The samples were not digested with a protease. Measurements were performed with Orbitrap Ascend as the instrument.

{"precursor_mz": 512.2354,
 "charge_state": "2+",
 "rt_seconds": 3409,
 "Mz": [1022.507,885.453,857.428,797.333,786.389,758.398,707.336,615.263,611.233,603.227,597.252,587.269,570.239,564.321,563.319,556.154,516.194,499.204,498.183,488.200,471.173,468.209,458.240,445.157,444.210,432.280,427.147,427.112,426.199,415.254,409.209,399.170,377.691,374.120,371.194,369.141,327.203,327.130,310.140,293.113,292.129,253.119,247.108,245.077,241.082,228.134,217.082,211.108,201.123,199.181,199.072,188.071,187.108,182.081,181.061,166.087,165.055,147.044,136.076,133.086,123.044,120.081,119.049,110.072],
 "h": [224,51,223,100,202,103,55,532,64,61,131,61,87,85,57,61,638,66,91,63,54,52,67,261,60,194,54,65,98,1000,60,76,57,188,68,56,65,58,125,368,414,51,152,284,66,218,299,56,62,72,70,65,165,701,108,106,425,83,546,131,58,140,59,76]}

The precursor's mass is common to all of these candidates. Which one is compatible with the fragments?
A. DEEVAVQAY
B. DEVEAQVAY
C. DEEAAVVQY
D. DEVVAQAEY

The answer is C, DEEAAVVQY. b and y ions matched to peaks: 4 for A, 3 for B, 8 for C and 2 for D.

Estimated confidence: 99%
Interpreted peaks: 182.081 = y1; 516.194 = b5; 136.076 = imm. Y; 615.263 = b6; 292.129 = y2-H2O; 293.113 = y2-NH3; 217.082 = a2; 245.077 = b2; 445.157 = b4; 228.134 = internal-VQ; 374.120 = b3; 597.252 = b6-H2O; 310.140 = y2; 498.183 = b5-H2O; 371.194 = internal-EAAV; 327.203 = internal-VVQ; 488.200 = a5; 587.269 = a6; 409.209 = y3; 427.147 = b4-H2O